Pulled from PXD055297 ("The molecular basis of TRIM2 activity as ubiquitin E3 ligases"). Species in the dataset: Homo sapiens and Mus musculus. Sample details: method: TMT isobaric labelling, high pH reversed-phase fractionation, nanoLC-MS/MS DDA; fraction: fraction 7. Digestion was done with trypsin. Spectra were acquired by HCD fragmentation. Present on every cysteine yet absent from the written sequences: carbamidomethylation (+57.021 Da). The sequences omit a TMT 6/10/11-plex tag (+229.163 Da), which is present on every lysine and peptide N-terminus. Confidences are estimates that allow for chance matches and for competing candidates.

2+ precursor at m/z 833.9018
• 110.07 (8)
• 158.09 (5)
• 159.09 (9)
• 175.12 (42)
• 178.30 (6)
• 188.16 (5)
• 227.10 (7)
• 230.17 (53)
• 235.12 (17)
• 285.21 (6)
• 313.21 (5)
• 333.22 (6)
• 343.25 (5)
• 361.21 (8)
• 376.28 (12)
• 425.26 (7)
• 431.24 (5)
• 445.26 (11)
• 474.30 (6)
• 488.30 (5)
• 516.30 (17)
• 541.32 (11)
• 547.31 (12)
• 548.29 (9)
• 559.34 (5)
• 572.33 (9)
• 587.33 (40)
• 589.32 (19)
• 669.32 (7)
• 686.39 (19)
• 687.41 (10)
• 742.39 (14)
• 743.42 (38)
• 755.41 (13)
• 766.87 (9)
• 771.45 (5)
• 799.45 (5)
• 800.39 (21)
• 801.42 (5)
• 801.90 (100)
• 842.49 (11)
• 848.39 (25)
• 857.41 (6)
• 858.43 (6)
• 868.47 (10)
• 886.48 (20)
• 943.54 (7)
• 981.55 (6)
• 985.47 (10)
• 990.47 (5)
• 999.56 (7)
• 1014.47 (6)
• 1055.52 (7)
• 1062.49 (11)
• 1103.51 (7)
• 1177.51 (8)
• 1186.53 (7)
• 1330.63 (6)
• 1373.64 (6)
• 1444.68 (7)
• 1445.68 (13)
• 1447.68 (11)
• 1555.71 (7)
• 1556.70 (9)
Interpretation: M(+15.99)LDVDGNEMIER
Confidence in the match: 80%
Other contenders: MLDVDGNEM(+15.99)IER (5%)
Protein: Calcium uptake protein 2, mitochondrial (Micu2, Q8CD10); Position in protein: 180-191; Taxon: Mus musculus; Precursor neutral mass: 1665.789 Da
Assignments (top candidate): 175.12 = y1; 548.29 = y4; 848.39 = y7; 1062.49 = y9; 1177.51 = y10; 990.47 = b7; 158.09 = y1-NH3; 541.32 = b3-CH4SO; 755.41 = b5-CH4SO; 858.43 = b6-H2O; 1055.52 = b8-CH4SO; 801.90 = parent-CH4SO(2+); 230.17 = tag ion
Likely also present: SQAAVGVTPEGTWQDTSELHR [z=3] - 425.26 = y3; 445.26 = b2; 516.30 = b3; 587.33 = b4; 742.39 = y6; 743.42 = b6; 842.49 = b7; 857.41 = y7; 943.54 = b8; 985.47 = y8; 1555.71 = y13